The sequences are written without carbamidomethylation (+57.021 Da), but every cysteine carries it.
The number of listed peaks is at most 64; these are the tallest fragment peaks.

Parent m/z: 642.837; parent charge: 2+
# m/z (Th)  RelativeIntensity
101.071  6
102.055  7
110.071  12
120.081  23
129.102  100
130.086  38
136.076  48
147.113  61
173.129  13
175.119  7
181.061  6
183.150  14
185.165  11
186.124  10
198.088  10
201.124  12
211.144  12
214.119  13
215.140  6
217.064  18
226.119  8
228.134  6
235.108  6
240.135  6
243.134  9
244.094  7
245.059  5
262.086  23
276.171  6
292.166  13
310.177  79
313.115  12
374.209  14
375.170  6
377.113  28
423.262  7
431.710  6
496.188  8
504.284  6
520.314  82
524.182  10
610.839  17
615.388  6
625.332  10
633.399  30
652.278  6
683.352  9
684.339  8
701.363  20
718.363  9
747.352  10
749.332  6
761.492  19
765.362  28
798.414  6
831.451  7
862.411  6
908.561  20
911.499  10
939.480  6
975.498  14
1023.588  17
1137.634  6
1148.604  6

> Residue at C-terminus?
K (lysine).

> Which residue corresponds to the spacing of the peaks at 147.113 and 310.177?
They sit 163.064 apart, and that matches tyrosine (Y) (residue mass 163.063).

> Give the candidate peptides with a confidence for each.
M[+15.9949]NDFKLPIYK (confidence 0.99)

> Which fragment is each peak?
mz,ion
129.102,y_1-H2O
520.314,y_4
310.177,y_2
147.113,y_1
136.076,imm(Y)
130.086,y_1-NH3
633.399,y_5
377.113,b_3
765.362,b_6
120.081,imm(F)
262.086,b_2
908.561,y_7
701.363,b_6-CH4SO
761.492,y_6
1023.588,y_8
610.839,prec-CH4SO²⁺
183.150,internal LP-CO
374.209,internal PIY
975.498,b_8
292.166,y_2-H2O
211.144,internal LP
313.115,b_3-CH4SO
747.352,b_6-H2O
911.499,b_8-CH4SO
524.182,b_4
198.088,b_2-CH4SO
496.188,a_4
423.262,y_3
431.710,b_7²⁺
862.411,b_7
798.414,b_7-CH4SO
276.171,internal FK
652.278,b_5
1137.634,y_9
504.284,internal DFKL
245.059,b_2-NH3